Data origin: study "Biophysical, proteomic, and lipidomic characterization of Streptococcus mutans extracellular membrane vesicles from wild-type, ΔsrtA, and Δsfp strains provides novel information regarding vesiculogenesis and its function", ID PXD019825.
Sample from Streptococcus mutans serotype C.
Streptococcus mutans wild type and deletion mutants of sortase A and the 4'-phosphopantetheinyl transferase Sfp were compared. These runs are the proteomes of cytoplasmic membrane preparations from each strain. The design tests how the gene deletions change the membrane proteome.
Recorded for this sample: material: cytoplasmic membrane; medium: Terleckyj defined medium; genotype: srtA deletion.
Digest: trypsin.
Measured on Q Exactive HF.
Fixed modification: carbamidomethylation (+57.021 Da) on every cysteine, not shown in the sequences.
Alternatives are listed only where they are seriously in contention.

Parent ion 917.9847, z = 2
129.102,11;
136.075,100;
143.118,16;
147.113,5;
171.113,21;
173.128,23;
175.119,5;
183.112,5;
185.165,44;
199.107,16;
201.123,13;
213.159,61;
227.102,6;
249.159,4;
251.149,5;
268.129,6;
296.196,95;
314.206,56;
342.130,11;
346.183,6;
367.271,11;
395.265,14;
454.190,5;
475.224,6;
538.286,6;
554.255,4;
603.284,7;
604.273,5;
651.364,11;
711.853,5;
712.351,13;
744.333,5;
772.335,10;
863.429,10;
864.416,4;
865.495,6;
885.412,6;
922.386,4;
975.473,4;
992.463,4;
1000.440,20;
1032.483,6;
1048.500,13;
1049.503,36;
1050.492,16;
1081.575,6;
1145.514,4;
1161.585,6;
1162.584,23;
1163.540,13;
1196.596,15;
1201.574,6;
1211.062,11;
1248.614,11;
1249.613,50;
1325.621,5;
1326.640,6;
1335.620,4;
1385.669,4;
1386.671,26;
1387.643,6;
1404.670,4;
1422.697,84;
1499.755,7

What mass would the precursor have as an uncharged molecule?
Mass (neutral) 1833.955 Da, computed as (m/z − 1.00728) × 2.

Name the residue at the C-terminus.
Lysine (K)

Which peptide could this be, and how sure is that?
LVTVPEDSETLLDYLK
Assignment confidence: confident, 99%

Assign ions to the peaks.
y1-H2O = 129.102, immonium Y = 136.075, y1 = 147.113, internal VT-CO = 173.128, internal VT-H2O = 183.112, a2 = 185.165, internal PE-CO = 199.107, internal VT = 201.123, b2 = 213.159, internal PE = 227.102, b3-H2O = 296.196, b3 = 314.206, internal PED = 342.130, b4-H2O = 395.265, y4 = 538.286, y5 = 651.364, y12++ = 711.853, y7 = 865.495, y9 = 1081.575, y10 = 1196.596, y11 = 1325.621, y12-H2O = 1404.670, y12 = 1422.697